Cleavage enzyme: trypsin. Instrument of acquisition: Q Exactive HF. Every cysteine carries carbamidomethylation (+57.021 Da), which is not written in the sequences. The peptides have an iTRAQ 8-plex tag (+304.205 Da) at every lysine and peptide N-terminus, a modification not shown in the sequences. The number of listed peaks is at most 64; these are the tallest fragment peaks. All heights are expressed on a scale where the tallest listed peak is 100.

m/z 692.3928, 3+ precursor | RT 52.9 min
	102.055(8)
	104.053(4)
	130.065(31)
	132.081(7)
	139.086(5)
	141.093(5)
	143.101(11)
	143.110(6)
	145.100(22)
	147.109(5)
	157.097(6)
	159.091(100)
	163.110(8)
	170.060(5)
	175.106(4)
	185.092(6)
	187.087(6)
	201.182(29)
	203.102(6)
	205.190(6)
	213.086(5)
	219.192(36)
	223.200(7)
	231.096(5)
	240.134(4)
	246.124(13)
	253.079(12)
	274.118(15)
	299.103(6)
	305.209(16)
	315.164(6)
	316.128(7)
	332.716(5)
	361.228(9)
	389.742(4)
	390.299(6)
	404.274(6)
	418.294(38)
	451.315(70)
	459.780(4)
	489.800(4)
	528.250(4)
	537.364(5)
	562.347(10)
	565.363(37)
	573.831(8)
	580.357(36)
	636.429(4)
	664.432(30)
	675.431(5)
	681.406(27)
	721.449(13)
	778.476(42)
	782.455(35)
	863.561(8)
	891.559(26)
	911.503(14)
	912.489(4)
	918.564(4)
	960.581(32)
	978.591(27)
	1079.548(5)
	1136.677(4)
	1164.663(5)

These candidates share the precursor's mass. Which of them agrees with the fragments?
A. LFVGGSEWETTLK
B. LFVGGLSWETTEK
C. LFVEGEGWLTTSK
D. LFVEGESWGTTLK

Chosen: B (LFVGGLSWETTEK). The b and y ion matches total 6 for A, 13 for B, 4 for C and 4 for D.

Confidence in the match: confident
Annotation: {"E immonium": 102.055, "VG internal": 157.097, "W immonium": 159.091, "TT-CO internal": 175.106, "TT-H2O internal": 185.092, "TT internal": 203.102, "ET-H2O internal": 213.086, "ET internal": 231.096, "SW-CO internal": 246.124, "SW internal": 274.118, "tag ion": 305.209, "GGLS internal": 315.164, "WE internal": 316.128, "a1": 390.299, "b1": 418.294, "y1": 451.315, "a2": 537.364, "y2-H2O": 562.347, "b2": 565.363, "y2": 580.357, "a3": 636.429, "b3": 664.432, "y3": 681.406, "b4": 721.449, "b5": 778.476, "y4": 782.455, "a6": 863.561, "b6": 891.559, "y5": 911.503, "b7-H2O": 960.581, "b7": 978.591, "y6-H2O": 1079.548, "a8": 1136.677, "b8": 1164.663}